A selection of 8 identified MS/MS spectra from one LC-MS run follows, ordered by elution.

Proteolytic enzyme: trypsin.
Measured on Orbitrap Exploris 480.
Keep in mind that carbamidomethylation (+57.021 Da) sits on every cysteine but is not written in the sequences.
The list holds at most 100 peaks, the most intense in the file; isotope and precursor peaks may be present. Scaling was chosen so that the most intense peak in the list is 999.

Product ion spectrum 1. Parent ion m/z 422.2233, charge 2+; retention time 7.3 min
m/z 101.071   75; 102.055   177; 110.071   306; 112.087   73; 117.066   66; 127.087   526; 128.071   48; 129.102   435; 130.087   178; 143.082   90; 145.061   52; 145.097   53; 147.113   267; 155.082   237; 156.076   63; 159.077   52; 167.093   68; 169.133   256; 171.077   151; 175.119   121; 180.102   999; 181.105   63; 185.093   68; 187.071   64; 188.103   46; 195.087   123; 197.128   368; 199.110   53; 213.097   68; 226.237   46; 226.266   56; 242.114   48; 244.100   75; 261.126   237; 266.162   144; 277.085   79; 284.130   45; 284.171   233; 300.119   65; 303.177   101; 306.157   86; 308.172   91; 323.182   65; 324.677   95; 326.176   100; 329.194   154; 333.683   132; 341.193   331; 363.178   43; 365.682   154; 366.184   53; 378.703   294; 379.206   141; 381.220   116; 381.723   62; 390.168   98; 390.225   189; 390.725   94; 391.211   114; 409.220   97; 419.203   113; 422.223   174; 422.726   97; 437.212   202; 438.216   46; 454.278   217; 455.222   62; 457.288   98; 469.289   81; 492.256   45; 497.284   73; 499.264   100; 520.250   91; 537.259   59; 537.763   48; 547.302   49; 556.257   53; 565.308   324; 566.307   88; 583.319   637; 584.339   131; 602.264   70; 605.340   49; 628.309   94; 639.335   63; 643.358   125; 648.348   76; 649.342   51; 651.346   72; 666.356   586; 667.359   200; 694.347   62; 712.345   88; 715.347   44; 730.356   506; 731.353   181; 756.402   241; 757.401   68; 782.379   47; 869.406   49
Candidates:
#1 LM(+15.99)ELGHK: near certain, 99%
Modified residues: oxidation on M2; Precursor error: +0.0 ppm; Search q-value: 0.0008
Ion assignments: {"147.113": "y1", "284.171": "y2", "341.193": "y3", "454.278": "y4", "583.319": "y5", "730.356": "y6", "365.682": "y6^2", "261.126": "b2", "390.168": "b3", "129.102": "y1-18", "130.087": "y1-17", "266.162": "y2-18", "323.182": "y3-18", "565.308": "y5-18", "666.356": "y6-64", "712.345": "y6-18", "333.683": "y6-64^2", "197.128": "b2-64", "390.225": "p-64^2", "422.223": "p^2", "308.172": "int LGH", "437.212": "int ELGH", "102.055": "Imm-E", "110.071": "Imm-H", "366.184": "y6^2 13C", "390.725": "p-64^2 13C", "422.726": "p^2 13C", "438.216": "int ELGH 13C", "566.307": "y5-18 13C", "667.359": "y6-64 13C", "731.353": "y6 13C"}

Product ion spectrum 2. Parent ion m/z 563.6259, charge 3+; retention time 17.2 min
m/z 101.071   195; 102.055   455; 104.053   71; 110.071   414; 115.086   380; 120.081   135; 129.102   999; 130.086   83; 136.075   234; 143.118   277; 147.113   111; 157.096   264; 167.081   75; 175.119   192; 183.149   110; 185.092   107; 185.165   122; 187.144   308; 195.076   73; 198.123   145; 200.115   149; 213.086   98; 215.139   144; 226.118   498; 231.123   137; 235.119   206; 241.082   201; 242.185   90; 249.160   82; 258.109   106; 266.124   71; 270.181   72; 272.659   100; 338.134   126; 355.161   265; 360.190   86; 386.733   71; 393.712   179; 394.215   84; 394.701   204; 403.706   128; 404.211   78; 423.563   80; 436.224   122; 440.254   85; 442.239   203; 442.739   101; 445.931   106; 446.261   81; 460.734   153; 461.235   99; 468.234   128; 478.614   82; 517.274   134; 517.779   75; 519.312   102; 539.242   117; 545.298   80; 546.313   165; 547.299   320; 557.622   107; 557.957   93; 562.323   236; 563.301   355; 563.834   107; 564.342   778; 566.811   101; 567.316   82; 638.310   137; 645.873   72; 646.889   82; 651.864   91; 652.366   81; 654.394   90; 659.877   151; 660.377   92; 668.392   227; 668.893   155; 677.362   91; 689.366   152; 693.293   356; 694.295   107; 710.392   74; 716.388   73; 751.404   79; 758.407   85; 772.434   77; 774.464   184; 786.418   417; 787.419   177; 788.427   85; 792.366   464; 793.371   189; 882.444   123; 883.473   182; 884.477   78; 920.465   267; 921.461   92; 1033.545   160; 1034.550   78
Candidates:
#1 QEEGIVLKVECTQR: near certain, 99%
Modified residues: only the fixed ones; Precursor error: -0.3 ppm; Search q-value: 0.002
Ion assignments: {"175.119": "y1", "693.293": "y5", "792.366": "y6", "920.465": "y7", "460.734": "y7^2", "1033.545": "y8", "517.274": "y8^2", "566.811": "y9^2", "651.864": "y11^2", "716.388": "y12^2", "258.109": "b2", "241.082": "b2-17", "539.242": "b5-18", "638.310": "b6-18", "751.404": "b7-18", "440.254": "b8-18^2", "101.071": "a1", "557.622": "p-18^3", "270.181": "int GIV", "102.055": "Imm-E", "461.235": "y7^2 13C", "517.779": "y8^2 13C", "557.957": "p-18^3 13C", "567.316": "y9^2 13C", "652.366": "y11^2 13C", "694.295": "y5 13C", "793.371": "y6 13C", "921.461": "y7 13C", "1034.550": "y8 13C"}

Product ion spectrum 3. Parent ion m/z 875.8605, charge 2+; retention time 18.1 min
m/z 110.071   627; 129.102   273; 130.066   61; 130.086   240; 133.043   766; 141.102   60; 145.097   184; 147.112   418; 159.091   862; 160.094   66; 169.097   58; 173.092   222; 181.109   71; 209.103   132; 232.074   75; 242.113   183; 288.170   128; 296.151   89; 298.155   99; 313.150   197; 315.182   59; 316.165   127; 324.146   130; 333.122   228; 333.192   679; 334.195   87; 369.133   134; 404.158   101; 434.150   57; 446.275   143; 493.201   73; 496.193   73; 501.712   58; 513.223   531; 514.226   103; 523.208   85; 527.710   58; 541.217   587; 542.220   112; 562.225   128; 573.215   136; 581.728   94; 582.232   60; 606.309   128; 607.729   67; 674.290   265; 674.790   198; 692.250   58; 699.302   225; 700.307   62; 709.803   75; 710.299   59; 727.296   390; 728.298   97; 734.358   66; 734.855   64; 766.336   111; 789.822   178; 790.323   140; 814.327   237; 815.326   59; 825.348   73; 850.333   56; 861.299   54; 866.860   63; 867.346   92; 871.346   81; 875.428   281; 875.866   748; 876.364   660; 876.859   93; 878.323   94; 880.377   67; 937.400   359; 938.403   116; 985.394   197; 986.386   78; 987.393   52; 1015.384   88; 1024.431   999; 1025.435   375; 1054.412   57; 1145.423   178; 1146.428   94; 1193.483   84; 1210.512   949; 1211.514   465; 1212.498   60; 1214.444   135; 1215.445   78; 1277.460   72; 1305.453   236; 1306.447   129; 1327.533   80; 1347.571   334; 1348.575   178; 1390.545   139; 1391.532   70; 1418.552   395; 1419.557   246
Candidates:
#1 TACAHWSGNCCLWK: very likely, 90%
Modified residues: only the fixed ones; Precursor error: -6.3 ppm; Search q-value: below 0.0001
Ion assignments: {"147.112": "y1", "333.192": "y2", "446.275": "y3", "606.309": "y4", "766.336": "y5", "880.377": "y6", "937.400": "y7", "1024.431": "y8", "1210.512": "y9", "1347.571": "y10", "674.290": "y10^2", "709.803": "y11^2", "789.822": "y12^2", "825.348": "y13^2", "173.092": "b2", "333.122": "b3", "404.158": "b4", "541.217": "b5", "727.296": "b6", "814.327": "b7", "871.346": "b8", "985.394": "b9", "493.201": "b9^2", "1145.423": "b10", "573.215": "b10^2", "1305.453": "b11", "129.102": "y1-18", "130.086": "y1-17", "315.182": "y2-18", "316.165": "y2-17", "1193.483": "y9-17", "523.208": "b5-18", "145.097": "a2", "513.223": "a5", "699.302": "a6", "1277.460": "a11", "866.860": "p-18^2", "867.346": "p-17^2", "875.866": "p^2", "181.109": "int AH-28", "209.103": "int AH", "232.074": "int AC", "296.151": "int HW-28", "324.146": "int HW", "369.133": "int CAH", "434.150": "int CCL", "110.071": "Imm-H", "133.043": "Imm-C(cam)", "159.091": "Imm-W", "160.094": "Imm-W 13C", "334.195": "y2 13C", "514.226": "a5 13C", "542.220": "b5 13C", "674.790": "y10^2 13C", "700.307": "a6 13C", "710.299": "y11^2 13C", "728.298": "b6 13C", "790.323": "y12^2 13C", "815.326": "b7 13C", "876.364": "p^2 13C", "876.859": "p^2 13C2", "938.403": "y7 13C", "1025.435": "y8 13C", "1146.428": "b10 13C", "1211.514": "y9 13C", "1306.447": "b11 13C", "1348.575": "y10 13C"}

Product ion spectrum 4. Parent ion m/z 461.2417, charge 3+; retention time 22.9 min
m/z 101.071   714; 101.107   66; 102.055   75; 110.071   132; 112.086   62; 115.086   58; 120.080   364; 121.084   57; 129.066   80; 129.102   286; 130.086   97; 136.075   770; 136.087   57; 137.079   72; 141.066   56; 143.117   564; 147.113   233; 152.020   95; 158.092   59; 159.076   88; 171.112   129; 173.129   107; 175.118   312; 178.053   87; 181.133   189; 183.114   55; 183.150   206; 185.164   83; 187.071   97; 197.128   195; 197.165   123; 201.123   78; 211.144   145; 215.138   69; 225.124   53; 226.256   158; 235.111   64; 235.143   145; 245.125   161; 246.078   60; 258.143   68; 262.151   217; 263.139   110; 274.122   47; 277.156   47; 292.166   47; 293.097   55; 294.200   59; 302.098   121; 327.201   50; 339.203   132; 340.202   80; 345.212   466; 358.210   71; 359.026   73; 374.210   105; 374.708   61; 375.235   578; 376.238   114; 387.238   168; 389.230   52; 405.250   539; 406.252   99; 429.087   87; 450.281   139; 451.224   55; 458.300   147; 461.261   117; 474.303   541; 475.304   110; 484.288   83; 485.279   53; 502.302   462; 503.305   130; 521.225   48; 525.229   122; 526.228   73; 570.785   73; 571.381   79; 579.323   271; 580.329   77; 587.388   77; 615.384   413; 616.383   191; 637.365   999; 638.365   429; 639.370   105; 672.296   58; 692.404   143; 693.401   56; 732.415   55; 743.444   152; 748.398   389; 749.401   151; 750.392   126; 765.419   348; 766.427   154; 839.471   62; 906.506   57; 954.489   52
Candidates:
#1 QLGEDFIEFRK: near certain, 99%
Modified residues: none; Precursor error: -0.4 ppm; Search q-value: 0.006
Ion assignments: {"147.113": "y1", "450.281": "y3", "579.323": "y4", "692.404": "y5", "839.471": "y6", "954.489": "y7", "570.785": "y9^2", "129.102": "y1-18", "130.086": "y1-17", "225.124": "b2-17", "525.229": "b5-18", "672.296": "b6-18", "101.071": "a1", "101.107": "Imm-K", "102.055": "Imm-E", "112.086": "Imm-R-17", "120.080": "Imm-F", "121.084": "Imm-F 13C", "526.228": "b5-18 13C", "580.329": "y4 13C"}

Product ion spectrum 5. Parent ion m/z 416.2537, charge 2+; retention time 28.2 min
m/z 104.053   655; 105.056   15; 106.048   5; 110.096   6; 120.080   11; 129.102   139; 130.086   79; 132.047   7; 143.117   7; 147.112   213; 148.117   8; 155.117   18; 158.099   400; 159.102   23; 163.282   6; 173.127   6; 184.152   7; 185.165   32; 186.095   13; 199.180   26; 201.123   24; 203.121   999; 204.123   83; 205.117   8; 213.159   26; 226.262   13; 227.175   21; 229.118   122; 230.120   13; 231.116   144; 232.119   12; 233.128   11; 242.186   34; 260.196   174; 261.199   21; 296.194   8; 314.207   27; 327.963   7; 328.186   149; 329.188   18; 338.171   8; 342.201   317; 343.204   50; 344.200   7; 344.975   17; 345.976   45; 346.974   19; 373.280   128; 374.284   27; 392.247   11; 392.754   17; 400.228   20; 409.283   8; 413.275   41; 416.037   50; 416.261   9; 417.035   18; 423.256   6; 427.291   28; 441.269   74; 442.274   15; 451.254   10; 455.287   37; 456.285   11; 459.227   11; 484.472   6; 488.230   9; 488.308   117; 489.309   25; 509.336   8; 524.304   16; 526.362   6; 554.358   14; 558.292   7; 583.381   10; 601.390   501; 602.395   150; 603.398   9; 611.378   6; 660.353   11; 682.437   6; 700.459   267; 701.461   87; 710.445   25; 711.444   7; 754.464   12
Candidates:
#1 MVLDLLK: near certain, 99%
Modified residues: none; Precursor error: -0.9 ppm; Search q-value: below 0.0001
Ion assignments: {"147.112": "y1", "260.196": "y2", "373.280": "y3", "488.308": "y4", "601.390": "y5", "700.459": "y6", "231.116": "b2", "344.200": "b3", "459.227": "b4", "129.102": "y1-18", "130.086": "y1-17", "242.186": "y2-18", "583.381": "y5-18", "203.121": "a2", "185.165": "int VL-28", "199.180": "int LL-28", "201.123": "int LD-28", "213.159": "int VL", "227.175": "int LL", "229.118": "int LD", "328.186": "int VLD", "342.201": "int LDL", "441.269": "int VLDL", "455.287": "int LDLL", "104.053": "Imm-M", "105.056": "Imm-M 13C", "148.117": "y1 13C", "204.123": "a2 13C", "230.120": "int LD 13C", "232.119": "b2 13C", "261.199": "y2 13C", "329.188": "int VLD 13C", "343.204": "int LDL 13C", "374.284": "y3 13C", "442.274": "int VLDL 13C", "489.309": "y4 13C", "602.395": "y5 13C", "603.398": "y5 13C2", "701.461": "y6 13C"}

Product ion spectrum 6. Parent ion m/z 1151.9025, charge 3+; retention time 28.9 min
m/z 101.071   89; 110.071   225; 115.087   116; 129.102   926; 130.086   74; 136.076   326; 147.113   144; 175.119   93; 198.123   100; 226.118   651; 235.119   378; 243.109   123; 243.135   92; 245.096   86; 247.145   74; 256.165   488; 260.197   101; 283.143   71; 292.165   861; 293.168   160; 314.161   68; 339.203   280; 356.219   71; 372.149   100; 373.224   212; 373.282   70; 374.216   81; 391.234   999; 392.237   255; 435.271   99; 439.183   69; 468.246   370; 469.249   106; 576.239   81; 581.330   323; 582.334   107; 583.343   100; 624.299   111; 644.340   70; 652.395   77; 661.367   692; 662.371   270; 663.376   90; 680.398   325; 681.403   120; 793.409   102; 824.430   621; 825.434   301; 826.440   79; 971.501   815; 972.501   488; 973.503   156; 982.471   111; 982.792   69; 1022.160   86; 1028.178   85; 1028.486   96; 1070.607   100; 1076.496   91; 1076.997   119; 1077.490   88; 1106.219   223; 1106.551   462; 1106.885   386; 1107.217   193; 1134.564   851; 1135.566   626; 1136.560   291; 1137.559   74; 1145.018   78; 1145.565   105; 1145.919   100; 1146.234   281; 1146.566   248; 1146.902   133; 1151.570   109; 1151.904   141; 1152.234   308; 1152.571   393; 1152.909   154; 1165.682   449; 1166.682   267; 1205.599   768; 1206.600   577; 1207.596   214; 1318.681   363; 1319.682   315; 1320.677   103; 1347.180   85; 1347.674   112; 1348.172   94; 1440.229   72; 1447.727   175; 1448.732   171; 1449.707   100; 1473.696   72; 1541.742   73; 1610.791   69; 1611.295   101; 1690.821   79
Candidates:
#1 HPPEDGKPNYLNCYVYGFHPPQIEIDLLK: very likely, 90%
Modified residues: only the fixed ones; Precursor error: -0.2 ppm; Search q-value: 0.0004
Ion assignments: {"147.113": "y1", "260.197": "y2", "373.282": "y3", "1165.682": "y10", "1347.180": "y22^2", "1106.219": "y28^3", "235.119": "b2", "576.239": "b5", "1076.496": "b18^2", "1145.018": "b19^2", "129.102": "y1-18", "130.086": "y1-17", "314.161": "b3-18", "1145.919": "p-18^3", "1146.234": "p-17^3", "1151.904": "p^3", "101.071": "Imm-Q", "110.071": "Imm-H", "136.076": "Imm-Y", "1076.997": "b18^2 13C", "1077.490": "b18^2 13C2", "1106.551": "y28^3 13C", "1106.885": "y28^3 13C2", "1107.217": "y28^3 13C3", "1146.566": "p-17^3 13C", "1146.902": "p-17^3 13C2", "1152.234": "p^3 13C", "1152.571": "p^3 13C2", "1152.909": "p^3 13C3", "1166.682": "y10 13C", "1347.674": "y22^2 13C", "1348.172": "y22^2 13C2"}

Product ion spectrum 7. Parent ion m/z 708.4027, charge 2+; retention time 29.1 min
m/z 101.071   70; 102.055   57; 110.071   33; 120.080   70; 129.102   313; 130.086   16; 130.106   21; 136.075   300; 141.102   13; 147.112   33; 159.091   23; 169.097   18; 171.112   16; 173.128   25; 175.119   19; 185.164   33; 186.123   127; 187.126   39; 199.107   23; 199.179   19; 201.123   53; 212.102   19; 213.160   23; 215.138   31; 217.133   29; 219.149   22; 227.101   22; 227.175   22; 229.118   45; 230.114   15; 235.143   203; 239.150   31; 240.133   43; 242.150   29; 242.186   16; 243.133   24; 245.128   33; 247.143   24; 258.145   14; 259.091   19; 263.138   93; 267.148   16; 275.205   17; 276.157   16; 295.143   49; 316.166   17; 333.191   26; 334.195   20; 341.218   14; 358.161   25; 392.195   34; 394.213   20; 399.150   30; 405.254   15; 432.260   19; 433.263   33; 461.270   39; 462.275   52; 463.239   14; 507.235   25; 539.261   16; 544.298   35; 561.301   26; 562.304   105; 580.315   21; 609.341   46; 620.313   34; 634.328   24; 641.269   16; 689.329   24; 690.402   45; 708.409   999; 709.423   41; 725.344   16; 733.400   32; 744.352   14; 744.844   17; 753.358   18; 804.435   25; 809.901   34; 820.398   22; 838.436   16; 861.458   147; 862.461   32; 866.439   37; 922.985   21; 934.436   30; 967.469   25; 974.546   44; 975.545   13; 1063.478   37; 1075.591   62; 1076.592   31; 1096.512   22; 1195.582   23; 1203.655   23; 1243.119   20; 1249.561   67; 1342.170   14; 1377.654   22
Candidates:
#1 VLQTLGALLATCR: very likely, 90%
Modified residues: only the fixed ones; Precursor error: -4.1 ppm; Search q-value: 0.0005
Ion assignments: {"175.119": "y1", "507.235": "y4", "620.313": "y5", "733.400": "y6", "804.435": "y7", "861.458": "y8", "974.546": "y9", "1075.591": "y10", "1203.655": "y11", "213.160": "b2", "341.218": "b3", "394.213": "y7-17^2", "185.164": "a2", "708.409": "p^2", "101.071": "Imm-Q", "862.461": "y8 13C", "975.545": "y9 13C", "1076.592": "y10 13C"}

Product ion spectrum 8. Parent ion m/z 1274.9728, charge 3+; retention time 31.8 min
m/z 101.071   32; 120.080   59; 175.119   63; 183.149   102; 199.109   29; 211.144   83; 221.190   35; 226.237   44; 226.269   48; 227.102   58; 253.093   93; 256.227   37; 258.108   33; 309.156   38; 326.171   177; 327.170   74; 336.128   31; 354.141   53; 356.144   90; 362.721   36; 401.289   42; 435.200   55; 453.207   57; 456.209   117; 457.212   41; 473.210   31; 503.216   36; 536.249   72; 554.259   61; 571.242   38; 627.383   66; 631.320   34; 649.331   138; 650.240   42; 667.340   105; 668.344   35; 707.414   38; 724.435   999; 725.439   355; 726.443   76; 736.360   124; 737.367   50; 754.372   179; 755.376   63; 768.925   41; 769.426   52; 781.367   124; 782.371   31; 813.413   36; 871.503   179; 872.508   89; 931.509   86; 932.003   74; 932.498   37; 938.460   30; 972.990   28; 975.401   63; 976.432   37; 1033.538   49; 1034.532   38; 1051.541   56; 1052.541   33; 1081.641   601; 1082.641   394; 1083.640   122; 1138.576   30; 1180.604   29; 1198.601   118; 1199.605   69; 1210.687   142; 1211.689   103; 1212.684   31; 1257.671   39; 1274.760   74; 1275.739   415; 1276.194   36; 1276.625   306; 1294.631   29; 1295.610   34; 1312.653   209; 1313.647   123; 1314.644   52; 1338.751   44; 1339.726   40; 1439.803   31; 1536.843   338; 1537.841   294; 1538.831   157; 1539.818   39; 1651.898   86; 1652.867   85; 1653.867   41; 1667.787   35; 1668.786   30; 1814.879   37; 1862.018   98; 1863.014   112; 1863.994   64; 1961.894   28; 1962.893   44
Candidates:
#1 DHTVTLSPSLFNPEEFM(+15.99)PLDPTQEPIFPPELLR: near certain, 99%
Modified residues: oxidation on M17; Precursor error: +2.7 ppm; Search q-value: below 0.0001
Ion assignments: {"175.119": "y1", "401.289": "y3", "627.383": "y5", "724.435": "y6", "362.721": "y6^2", "871.503": "y7", "1081.641": "y9", "1210.687": "y10", "1338.751": "y11", "1439.803": "y12", "1536.843": "y13", "768.925": "y13^2", "1862.018": "y16", "931.509": "y16^2", "253.093": "b2", "354.141": "b3", "453.207": "b4", "554.259": "b5", "667.340": "b6", "754.372": "b7", "938.460": "b9", "1051.541": "b10", "1198.601": "b11", "1312.653": "b12", "1667.787": "b15", "1814.879": "b16", "1961.894": "b17", "707.414": "y6-17", "336.128": "b3-18", "435.200": "b4-18", "536.249": "b5-18", "649.331": "b6-18", "736.360": "b7-18", "1033.538": "b10-18", "1180.604": "b11-18", "1294.631": "b12-18", "183.149": "int PL-28", "199.109": "int PT", "211.144": "int PL", "227.102": "int PE", "258.108": "int QE", "326.171": "int PLD", "356.144": "int PEE", "456.209": "int PTQE", "473.210": "int M(+15.99)PLD", "503.216": "int PEEF", "101.071": "Imm-Q", "120.080": "Imm-F", "457.212": "int PTQE 13C", "668.344": "b6 13C", "725.439": "y6 13C", "726.443": "y6 13C2", "737.367": "b7-18 13C", "755.376": "b7 13C", "769.426": "y13^2 13C", "872.508": "y7 13C", "932.003": "y16^2 13C", "932.498": "y16^2 13C2", "1052.541": "b10 13C", "1082.641": "y9 13C", "1083.640": "y9 13C2", "1199.605": "b11 13C", "1211.689": "y10 13C", "1212.684": "y10 13C2", "1313.647": "b12 13C", "1314.644": "b12 13C2", "1537.841": "y13 13C", "1668.786": "b15 13C", "1863.014": "y16 13C", "1962.893": "b17 13C"}